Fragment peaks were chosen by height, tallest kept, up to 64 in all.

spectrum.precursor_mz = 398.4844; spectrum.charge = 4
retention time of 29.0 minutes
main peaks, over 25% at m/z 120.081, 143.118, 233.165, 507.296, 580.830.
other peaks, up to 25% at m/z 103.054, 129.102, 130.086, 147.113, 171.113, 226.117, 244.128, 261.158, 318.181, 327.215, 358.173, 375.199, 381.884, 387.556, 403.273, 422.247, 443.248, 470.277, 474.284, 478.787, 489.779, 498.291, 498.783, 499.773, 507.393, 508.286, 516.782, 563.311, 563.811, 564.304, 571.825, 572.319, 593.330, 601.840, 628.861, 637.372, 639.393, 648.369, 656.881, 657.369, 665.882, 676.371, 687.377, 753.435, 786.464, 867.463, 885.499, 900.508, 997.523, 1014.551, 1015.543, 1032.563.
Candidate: FLGLFGIRPSKNNK
Reliability: 99%
Chemical formula: C74H119N21O18 | Calculated mass: 1589.9042 Da | Intensity explained: 88% | Organism: Akkermansia muciniphila
Interpreted peaks: 120.081 (F immonium), 129.102 (y1-H2O+), 130.086 (y1-NH3+), 143.118 (internal LG-CO), 147.113 (y1+), 171.113 (internal LG), 233.165 (a2+), 244.128 (y2-NH3+), 261.158 (b2+), 318.181 (b3+), 327.215 (internal GIR), 358.173 (y3-NH3+), 375.199 (y3+), 387.556 (y10+++), 422.247 (y7++), 474.284 (internal FGIR), 478.787 (y8++), 498.291 (y9-H2O++), 498.783 (y9-NH3++), 507.296 (y9++), 571.825 (y10-H2O++), 572.319 (y5-H2O+), 580.830 (y10++), 628.861 (y11-NH3++), 637.372 (y11++), 656.881 (b12-H2O++), 657.369 (b12-NH3++), 665.882 (b12++), 687.377 (y6+)

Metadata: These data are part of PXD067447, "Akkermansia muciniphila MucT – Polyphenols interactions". Sample origin: Akkermansia muciniphila ATCC BAA-835. The sample: strain: MucT (ATCC BAA-835); material: cells; medium: basal medium; treatment: vehicle control; time: 21 h. The digestion used trypsin. Setup: Orbitrap Exploris 480, HCD.